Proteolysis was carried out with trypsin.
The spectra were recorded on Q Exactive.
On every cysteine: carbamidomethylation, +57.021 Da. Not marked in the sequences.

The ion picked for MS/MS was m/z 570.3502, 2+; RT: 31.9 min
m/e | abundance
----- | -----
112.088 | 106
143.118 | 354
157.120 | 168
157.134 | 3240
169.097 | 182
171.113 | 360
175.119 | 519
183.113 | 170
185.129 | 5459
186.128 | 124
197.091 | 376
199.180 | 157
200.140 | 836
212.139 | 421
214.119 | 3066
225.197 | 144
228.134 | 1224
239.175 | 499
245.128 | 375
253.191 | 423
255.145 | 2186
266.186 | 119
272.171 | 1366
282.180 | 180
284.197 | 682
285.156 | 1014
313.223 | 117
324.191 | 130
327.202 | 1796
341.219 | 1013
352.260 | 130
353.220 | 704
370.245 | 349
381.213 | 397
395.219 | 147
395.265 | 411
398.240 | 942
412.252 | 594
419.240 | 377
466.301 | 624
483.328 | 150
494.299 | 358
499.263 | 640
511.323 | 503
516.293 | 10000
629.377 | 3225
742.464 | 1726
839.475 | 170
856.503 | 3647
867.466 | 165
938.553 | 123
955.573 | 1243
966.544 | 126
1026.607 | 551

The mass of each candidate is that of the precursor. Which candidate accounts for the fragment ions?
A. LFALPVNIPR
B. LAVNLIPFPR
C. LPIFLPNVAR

Option: B; peptide: LAVNLIPFPR. b and y ions with a match: 3 for A, 13 for B and 2 for C.

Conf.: 0.99
Peak labels:
175.119	y1
272.171	y2
419.240	y3
516.293	y4
629.377	y5
742.464	y6
856.503	y7
955.573	y8
1026.607	y9
185.129	b2
284.197	b3
398.240	b4
511.323	b5
255.145	y2-NH3
499.263	y4-NH3
839.475	y7-NH3
938.553	y8-NH3
266.186	b3-H2O
381.213	b4-NH3
494.299	b5-NH3
157.134	a2
370.245	a4
483.328	a5
143.118	int. AV-CO
171.113	int. AV
200.140	int. NL-CO
214.119	int. VN
228.134	int. NL
245.128	int. PF
285.156	int. AVN
327.202	int. VNL
341.219	int. NLI
112.088	imm(R-NH3)